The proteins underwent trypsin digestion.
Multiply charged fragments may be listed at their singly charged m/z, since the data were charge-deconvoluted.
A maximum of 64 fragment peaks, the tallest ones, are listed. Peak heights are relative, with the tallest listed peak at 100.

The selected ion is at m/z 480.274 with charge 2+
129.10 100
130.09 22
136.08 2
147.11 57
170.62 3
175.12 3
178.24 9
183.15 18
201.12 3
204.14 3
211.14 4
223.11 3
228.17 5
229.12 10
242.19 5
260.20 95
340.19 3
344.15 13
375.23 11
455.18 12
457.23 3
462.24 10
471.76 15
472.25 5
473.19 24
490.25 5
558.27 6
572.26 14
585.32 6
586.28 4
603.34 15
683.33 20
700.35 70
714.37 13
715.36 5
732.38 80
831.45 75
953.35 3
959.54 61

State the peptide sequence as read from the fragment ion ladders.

The neutral mass of the precursor (m/z 480.274, 2+) is 958.533 Da.

y ions, from the C-terminus, starting at water plus a proton (19.018):
y1 147.11: +128.09 = K
y2 260.20: +113.09 = L/I
y3 375.23: +115.03 = D
y4 490.25: +115.02 = D
y5 603.34: +113.09 = L/I
y6 732.38: +129.04 = E
y7 831.45: +99.07 = V
The whole peptide (MH+) lies 128.09 above the last y ion, matching K

b series, N-terminal end first, starting from the mass of a proton (1.007):
b2 228.17: +227.16 = a gap (could be K + V, in either order)
b? 585.32: +357.15 = a gap, not read here
b? 700.35: +115.03 = D
MH+ minus water minus the last b ion: 241.18 = a gap (could be K + L/I, in either order)

The sequence assigned to this spectrum is KVELDDIK, and its computed mass is 958.534 Da. The masses do not tell L from I, so that choice is not read from the ladders.

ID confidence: firm, 99%
Matched peaks: 129.10 -> y1-H2O, 130.09 -> y1-NH3, 147.11 -> y1, 201.12 -> internal VE-CO, 211.14 -> b2-NH3, 228.17 -> b2, 229.12 -> internal VE, 242.19 -> y2-H2O, 260.20 -> y2, 340.19 -> b3-NH3, 344.15 -> internal LDD, 375.23 -> y3, 457.23 -> internal VELD, 471.76 -> parent-NH3++, 473.19 -> internal ELDD, 490.25 -> y4, 585.32 -> b5, 603.34 -> y5, 683.33 -> b6-NH3, 700.35 -> b6, 714.37 -> y6-H2O, 732.38 -> y6, 831.45 -> y7, 959.54 -> parent